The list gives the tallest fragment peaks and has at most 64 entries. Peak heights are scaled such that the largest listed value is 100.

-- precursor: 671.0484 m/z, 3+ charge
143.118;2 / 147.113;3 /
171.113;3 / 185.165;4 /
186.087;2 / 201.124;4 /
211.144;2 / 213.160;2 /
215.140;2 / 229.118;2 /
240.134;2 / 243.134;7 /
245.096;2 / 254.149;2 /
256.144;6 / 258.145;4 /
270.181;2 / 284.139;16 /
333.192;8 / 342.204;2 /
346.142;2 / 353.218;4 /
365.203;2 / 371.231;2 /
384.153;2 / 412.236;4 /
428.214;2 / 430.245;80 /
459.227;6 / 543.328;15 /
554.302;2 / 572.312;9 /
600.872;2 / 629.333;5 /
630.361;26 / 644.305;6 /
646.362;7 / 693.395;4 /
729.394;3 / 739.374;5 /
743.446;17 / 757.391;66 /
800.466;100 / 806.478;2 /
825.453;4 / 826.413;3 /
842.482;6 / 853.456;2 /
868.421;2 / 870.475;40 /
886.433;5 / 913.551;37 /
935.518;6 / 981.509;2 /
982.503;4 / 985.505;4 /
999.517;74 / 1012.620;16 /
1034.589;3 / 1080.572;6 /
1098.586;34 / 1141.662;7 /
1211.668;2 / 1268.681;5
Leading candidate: IPM[+15.9949]TLGQIEVLGISLPWK, almost certain, 98%
PTMs: oxidation on M3; Error: +0.5 ppm; Matched intensity: 94%; Residues whose order the peaks leave open: I1-P2, M3-T4
Ion assignments: 143.118 (internal-LG-CO), 147.113 (y1), 171.113 (internal-LG), 185.165 (internal-VL-CO), 186.087 (internal-GQ), 201.124 (internal-IS), 211.144 (b2), 213.160 (internal-VL), 215.140 (internal-TL), 229.118 (internal-EV), 240.134 (internal-GIS-H2O), 243.134 (internal-IE), 245.096 (internal-PM[+15.9949]), 256.144 (internal-PW-CO), 258.145 (internal-GIS), 270.181 (internal-VLG), 284.139 (internal-PW), 333.192 (y2), 342.204 (internal-IEV), 346.142 (internal-PM[+15.9949]T), 371.231 (internal-LGIS), 412.236 (y3-H2O), 428.214 (internal-GQIE), 430.245 (y3), 459.227 (b4), 543.328 (y4), 554.302 (b5-H2O), 572.312 (b5), 629.333 (b6), 630.361 (y5), 644.305 (internal-PM[+15.9949]TLGQ), 693.395 (b7-CH4SO), 729.394 (a7), 739.374 (b7-H2O), 743.446 (y6), 757.391 (b7), 800.466 (y7), 806.478 (b8-CH4SO), 842.482 (a8), 853.456 (b8-NH3), 870.475 (b8), 913.551 (y8), 935.518 (b9-CH4SO), 981.509 (b9-H2O), 999.517 (b9), 1012.620 (y9), 1034.589 (b10-CH4SO), 1080.572 (b10-H2O), 1098.586 (b10), 1141.662 (y10), 1211.668 (b11), 1268.681 (b12)

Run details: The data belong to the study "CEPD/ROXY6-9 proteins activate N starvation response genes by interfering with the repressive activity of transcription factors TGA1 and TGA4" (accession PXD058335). organism=Arabidopsis thaliana. The sample: strain: Col-0; material: root; treatment: biotin 150 µM, 1 h; extract: streptavidin pull-down of biotinylated proteins. Proteolysis was carried out with trypsin. Mass spectrometer used: Q Exactive HF. Note that fragments of known charge are reported as if singly charged.